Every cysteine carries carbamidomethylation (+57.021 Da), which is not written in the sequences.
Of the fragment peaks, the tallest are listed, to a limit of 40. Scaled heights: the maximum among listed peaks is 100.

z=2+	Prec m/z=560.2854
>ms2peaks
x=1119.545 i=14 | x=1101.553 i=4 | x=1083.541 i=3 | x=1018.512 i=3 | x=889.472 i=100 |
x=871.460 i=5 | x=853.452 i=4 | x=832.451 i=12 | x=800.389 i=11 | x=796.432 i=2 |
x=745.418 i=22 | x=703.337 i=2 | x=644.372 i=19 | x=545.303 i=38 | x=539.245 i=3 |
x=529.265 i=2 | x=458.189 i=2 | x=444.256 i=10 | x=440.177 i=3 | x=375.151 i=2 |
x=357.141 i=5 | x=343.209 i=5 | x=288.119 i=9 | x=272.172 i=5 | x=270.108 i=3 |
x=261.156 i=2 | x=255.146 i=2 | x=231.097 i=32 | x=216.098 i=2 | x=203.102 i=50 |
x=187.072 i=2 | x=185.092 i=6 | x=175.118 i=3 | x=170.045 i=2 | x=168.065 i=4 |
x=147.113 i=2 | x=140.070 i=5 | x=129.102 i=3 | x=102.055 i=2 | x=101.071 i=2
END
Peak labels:
- 175.118: y1+
- 272.172: y2+
- 343.209: y3+
- 444.256: y4+
- 545.303: y5+
- 644.372: y6+
- 745.418: y7+
- 832.451: y8+
- 889.472: y9+
- 1018.512: y10+
- 231.097: b2+
- 288.119: b3+
- 375.151: b4+
- 255.146: y2-NH3+
- 871.460: y9-H2O+
- 270.108: b3-H2O+
- 357.141: b4-H2O+
- 458.189: b5-H2O+
- 203.102: a2+
- 187.072: internal EG
- 102.055: imm. E
Leading candidate: TEGSTVTTAPR
P(correct): 0.99
Modified residues: none
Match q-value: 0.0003

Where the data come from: This one is from Nicotiana benthamiana. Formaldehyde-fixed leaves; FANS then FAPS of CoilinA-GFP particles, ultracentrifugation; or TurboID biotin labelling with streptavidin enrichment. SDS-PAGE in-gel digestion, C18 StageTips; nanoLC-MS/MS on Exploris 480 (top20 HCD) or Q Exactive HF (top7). Experimental condition: material: leaf nuclear fractions and isolated Cajal bodies; extract: fluorescence-activated sorted nuclei and particles, crosslink reversed; method: label-free, Orbitrap Exploris 480, top20 HCD; pooled peak list. The sample was digested using trypsin. Processing: isotope clusters collapsed and converted to charge 1; other peaks left as measured.